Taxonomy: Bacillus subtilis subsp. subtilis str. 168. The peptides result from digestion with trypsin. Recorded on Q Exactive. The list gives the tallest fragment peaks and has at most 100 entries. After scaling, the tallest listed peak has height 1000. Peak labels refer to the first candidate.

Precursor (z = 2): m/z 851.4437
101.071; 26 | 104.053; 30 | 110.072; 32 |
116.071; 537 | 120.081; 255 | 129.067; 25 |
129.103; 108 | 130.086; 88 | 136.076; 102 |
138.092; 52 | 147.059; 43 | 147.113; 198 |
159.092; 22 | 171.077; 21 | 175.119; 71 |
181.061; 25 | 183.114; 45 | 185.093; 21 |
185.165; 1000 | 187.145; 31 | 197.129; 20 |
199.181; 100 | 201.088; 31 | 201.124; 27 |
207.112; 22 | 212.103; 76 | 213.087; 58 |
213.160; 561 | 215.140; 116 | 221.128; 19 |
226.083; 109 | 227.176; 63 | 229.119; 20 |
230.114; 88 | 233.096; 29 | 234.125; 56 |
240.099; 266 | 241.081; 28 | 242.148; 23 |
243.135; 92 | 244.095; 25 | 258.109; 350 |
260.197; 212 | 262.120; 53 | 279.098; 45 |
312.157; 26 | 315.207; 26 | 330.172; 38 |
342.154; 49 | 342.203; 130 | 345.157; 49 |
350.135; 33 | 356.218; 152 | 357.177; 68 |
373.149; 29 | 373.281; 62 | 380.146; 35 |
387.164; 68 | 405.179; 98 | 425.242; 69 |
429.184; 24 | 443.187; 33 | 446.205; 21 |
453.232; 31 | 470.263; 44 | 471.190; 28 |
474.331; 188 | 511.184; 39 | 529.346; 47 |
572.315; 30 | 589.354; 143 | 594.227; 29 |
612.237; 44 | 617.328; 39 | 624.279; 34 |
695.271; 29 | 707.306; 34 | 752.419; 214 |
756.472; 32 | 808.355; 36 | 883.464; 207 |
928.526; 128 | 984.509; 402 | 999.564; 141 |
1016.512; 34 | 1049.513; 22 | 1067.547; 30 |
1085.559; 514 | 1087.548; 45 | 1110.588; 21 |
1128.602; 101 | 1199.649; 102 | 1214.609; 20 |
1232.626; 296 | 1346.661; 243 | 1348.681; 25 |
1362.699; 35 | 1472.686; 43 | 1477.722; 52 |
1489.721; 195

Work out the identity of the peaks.
Imm-M (104.053) | Imm-F (120.081) | y1-H2O (129.103) | y1-NH3 (130.086) | Imm-Y (136.076) | y1 (147.113) | a2 (185.165) | TI-CO internal (187.145) | TI-H2O internal (197.129) | IL-CO internal (199.181) | b2 (213.160) | TI internal (215.140) | IL internal (227.176) | E(me)N-CO internal (230.114) | TM internal (233.096) | NF-CO internal (234.125) | E(me)N-H2O internal (240.099) | VE(me) internal (243.135) | E(me)N internal (258.109) | y2 (260.197) | NF internal (262.120) | YD internal (279.098) | b3 (356.218) | VE(me)N internal (357.177) | y3 (373.281) | YDT internal (380.146) | E(me)NF-H2O internal (387.164) | E(me)NF internal (405.179) | b4-NH3 (453.232) | b4 (470.263) | y4 (474.331) | TMYD internal (511.184) | y5 (589.354) | b5 (617.328) | y6 (752.419) | y7 (883.464) | y8 (984.509) | y9-H2O (1067.547) | y9 (1085.559) | y10-H2O (1214.609) | y10 (1232.626) | y11 (1346.661) | y12-NH3 (1472.686) | y12 (1489.721)

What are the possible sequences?
1) LVE(me)NFTTMYDTILK - 0.90

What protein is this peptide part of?
Large ribosomal subunit protein uL1 (rplA, Q06797), residues 185 to 198.

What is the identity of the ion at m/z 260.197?
The m/z 260.197 peak is y2, meaning the last 2 residues (LK), charge 1+.

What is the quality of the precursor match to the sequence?
From the calculated m/z, 851.4420, an error of +2.0 ppm follows.